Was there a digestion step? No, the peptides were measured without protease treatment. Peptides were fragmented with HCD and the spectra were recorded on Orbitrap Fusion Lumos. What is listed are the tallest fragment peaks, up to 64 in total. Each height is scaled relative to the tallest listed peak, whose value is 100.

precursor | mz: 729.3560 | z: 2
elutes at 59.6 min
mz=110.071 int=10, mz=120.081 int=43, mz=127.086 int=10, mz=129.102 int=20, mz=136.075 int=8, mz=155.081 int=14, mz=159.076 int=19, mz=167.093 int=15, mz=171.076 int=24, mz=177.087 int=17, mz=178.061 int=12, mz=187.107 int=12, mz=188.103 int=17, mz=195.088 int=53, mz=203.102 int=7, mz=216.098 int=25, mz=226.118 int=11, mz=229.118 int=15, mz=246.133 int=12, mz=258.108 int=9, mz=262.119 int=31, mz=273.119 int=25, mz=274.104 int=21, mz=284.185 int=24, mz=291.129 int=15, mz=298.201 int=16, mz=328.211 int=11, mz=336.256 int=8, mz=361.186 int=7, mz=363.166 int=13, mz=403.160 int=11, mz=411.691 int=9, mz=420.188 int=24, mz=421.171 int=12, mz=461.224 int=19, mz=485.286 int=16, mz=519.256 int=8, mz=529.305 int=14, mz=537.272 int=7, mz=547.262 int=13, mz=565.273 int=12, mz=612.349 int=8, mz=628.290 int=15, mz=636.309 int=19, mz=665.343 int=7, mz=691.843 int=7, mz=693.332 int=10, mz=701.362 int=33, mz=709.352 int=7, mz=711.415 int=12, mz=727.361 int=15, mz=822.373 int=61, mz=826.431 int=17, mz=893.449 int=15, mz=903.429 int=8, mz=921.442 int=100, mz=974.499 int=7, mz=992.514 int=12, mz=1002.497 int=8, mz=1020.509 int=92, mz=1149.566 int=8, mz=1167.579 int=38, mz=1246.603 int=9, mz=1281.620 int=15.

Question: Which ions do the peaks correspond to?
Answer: 921.442 = b10, 1020.509 = b11, 822.373 = b9, 195.088 = b2, 120.081 = immonium F, 1167.579 = b12, 262.119 = internal FN, 273.119 = y3-H2O, 216.098 = internal NT, 420.188 = y4-H2O, 274.104 = y3-NH3, 159.076 = y2-H2O, 636.309 = b7, 461.224 = b10++, 177.087 = y2, 188.103 = internal NT-CO, 167.093 = a2, 291.129 = y3, 893.449 = a10, 1281.620 = b13, 229.118 = internal EV, 547.262 = b6-H2O, 363.166 = internal FNT, 992.514 = y10, 565.273 = b6, 421.171 = y4-NH3, 187.107 = internal SV, 693.332 = b8, 110.071 = immonium H, 1246.603 = y13-NH3, 411.691 = b9++, 258.108 = internal AGE, 519.256 = y5-H2O, 903.429 = b10-H2O, 1149.566 = b12-H2O, 1002.497 = b11-H2O, 974.499 = y10-H2O, 691.843 = b14++, 537.272 = y5, 361.186 = internal VFN

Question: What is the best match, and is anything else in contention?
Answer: GHPSSVAGEVVFNTG
Conf.: very strong, 99%
Competing matches: nothing close

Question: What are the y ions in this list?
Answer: y2, y3, y5 and y10.

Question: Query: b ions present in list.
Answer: b2, b6, b7, b8, b9, b10, b11, b12, b13 and b14.

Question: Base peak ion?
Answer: The ion b10 accounts for m/z 921.442: the first 10 residues (GHPSSVAGEV), charge 1+.